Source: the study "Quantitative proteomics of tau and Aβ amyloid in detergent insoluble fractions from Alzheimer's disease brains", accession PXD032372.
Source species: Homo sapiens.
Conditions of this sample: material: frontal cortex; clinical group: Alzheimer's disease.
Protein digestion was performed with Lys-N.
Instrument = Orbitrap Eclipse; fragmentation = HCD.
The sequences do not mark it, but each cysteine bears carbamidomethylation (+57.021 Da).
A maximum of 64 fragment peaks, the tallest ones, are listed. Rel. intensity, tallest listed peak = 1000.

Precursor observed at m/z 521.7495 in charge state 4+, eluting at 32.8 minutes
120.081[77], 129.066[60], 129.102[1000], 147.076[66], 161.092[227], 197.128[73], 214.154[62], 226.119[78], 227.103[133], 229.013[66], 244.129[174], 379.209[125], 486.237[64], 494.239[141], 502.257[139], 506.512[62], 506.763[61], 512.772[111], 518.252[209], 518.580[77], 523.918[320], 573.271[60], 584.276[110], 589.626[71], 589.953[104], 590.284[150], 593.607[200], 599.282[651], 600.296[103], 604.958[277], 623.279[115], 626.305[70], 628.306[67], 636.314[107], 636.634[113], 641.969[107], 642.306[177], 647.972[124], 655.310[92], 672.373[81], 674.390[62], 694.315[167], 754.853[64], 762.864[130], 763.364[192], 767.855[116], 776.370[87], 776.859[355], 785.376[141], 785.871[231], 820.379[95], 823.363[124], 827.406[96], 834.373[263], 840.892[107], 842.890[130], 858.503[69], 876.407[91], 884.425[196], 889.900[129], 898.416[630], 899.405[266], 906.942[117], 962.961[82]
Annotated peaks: 120.081 imm(F); 161.092 y2; 226.119 b2-18; 227.103 b2-17; 244.129 b2; 523.918 b13^3; 599.282 b15^3; 641.969 b16^3; 642.306 b16^3+i; 776.370 b13-18^2; 776.859 b13-17^2; 785.376 b13^2; 785.871 b13^2+i; 889.900 b15-17^2; 898.416 b15^2
Likeliest peptide: KDFSESRNNRFSTPEQAA [strong, 90%]
Modifications: none
Calculated mass: 2082.9719 Da
Precursor mass error: -1.4 ppm
Intensity explained: 35%
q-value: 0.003
Protein: Heterogeneous nuclear ribonucleoprotein L (HNRNPL, P14866)
Order not fixed by the main ion series: K1-D2, F3-T13, P14-E15
Apparently also in the isolation window: KQIM(ox)GGFKETKEAEDGFR [z=4] - 379.209 y3; 494.239 y4; 623.279 y5; 694.315 y6; 823.363 y7